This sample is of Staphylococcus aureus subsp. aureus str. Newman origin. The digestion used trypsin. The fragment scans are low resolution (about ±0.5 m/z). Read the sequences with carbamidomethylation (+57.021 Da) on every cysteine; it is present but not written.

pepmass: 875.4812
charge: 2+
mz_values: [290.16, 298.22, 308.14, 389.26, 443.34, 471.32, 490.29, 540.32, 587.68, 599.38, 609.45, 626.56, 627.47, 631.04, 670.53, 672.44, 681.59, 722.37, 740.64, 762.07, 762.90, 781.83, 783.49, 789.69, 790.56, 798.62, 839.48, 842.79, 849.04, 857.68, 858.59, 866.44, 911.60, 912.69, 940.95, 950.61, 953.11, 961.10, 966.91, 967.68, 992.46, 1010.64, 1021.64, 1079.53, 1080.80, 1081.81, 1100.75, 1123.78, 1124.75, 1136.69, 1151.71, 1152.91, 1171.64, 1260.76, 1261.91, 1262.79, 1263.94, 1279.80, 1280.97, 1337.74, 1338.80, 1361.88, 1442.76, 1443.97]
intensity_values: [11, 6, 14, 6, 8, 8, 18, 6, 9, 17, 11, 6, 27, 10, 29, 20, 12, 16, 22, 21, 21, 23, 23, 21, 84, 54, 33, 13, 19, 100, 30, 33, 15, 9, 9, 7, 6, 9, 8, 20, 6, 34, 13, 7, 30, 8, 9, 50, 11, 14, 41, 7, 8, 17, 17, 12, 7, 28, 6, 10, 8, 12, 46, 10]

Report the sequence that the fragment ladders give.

Precursor m/z 875.4812, charge 2+, neutral mass 1748.948 Da.

y ions read from the C-terminal end; the starting point is water plus a proton (19.018):
y? 389.26: +370.24 = a stretch that the mass alone does not identify
y? 490.29: +101.03 = T
y? 627.47: +137.18 = H
y? 740.64: +113.17 = L/I
y? 839.48: +98.84 = V
y? 967.68: +128.20 = K/Q
y? 1080.80: +113.12 = L/I
y? 1151.71: +70.91 = A
y? 1279.80: +128.09 = K/Q
y? 1442.76: +162.96 = Y
Interval from the last y ion to the full peptide (MH+): 307.20 = a mass that would fit C(+57.02) + F, or C(+57.02) + M(+15.99)

b ions: N-terminus first, starting mass one proton (1.007):
b? 308.14: +307.13 = a mass that would fit C(+57.02) + F, or C(+57.02) + M(+15.99)
b? 471.32: +163.18 = Y
b? 599.38: +128.06 = K/Q
b? 670.53: +71.15 = A
b? 783.49: +112.96 = L/I
b? 911.60: +128.11 = K/Q
b? 1010.64: +99.04 = V
b? 1123.78: +113.14 = L/I
b? 1260.76: +136.98 = H
b? 1361.88: +101.12 = T
(MH+ - H2O) less the final b ion: 370.06 = a stretch that the mass alone does not identify

Sequence with mass gaps: [gap 307.13]Y(K/Q)AL(K/Q)VLHT[gap 370.24]. Mass does not tell L from I, so L stands for either.

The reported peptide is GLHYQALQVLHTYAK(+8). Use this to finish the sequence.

307.13: GLH, 307.164 by calculation
370.24: YAK(+8), 370.210 by calculation
Peptide mass: 1748.945 Da (calculated).

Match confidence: 99%
Peak assignments: b3-18 = 290.16, b3 = 308.14, y3 = 389.26, a4 = 443.34, b4 = 471.32, y4 = 490.29, b5 = 599.38, y5-18 = 609.45, y5 = 627.47, b11^2 = 631.04, b6 = 670.53, b12^2 = 681.59, y12^2 or y6-18 = 722.37, y6 = 740.64, b7 = 783.49, y13^2 = 790.56, b14^2 = 798.62, y7 = 839.48, precursor-18^2 = 866.44, b8 = 911.60, b8 13C = 912.69, y8-17 = 950.61, y8 = 967.68, b9-18 = 992.46, b9 = 1010.64, y9 = 1080.80, y9 13C = 1081.81, b10 = 1123.78, b10 13C = 1124.75, y10 = 1151.71, b11 = 1260.76, b11 13C = 1261.91, y11 = 1279.80, y11 13C = 1280.97, b12 = 1361.88, y12 = 1442.76